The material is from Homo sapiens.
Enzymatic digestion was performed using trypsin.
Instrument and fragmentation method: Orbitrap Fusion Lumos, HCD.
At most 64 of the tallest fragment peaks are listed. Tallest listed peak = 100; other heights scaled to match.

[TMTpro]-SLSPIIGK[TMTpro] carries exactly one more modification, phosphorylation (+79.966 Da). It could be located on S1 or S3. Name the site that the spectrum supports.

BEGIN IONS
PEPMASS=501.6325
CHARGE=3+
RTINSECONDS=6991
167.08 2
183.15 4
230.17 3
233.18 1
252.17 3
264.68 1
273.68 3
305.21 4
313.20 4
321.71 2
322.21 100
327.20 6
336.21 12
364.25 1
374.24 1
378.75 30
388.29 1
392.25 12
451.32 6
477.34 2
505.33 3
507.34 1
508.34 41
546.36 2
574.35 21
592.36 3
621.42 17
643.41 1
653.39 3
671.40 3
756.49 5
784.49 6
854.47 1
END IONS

So it is S3: [TMTpro]-SLS[Phospho]PIIGK[TMTpro]. Putting the modification on S3 matches b1 at 392.25 and b2 at 505.33; putting it on S1 does not.

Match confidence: 99%
Fragment annotation: y1 +K[TMTpro] 451.32, y2 +G 508.34, y3 +I 621.42, b1 +[TMTpro]-S 392.25, b2 +L 505.33, y7-H3PO4²⁺ 507.34, b3-H3PO4 574.35, b4-H3PO4 671.40, b5-H3PO4 784.49, a1 364.25, a2 477.34, intact tag 305.21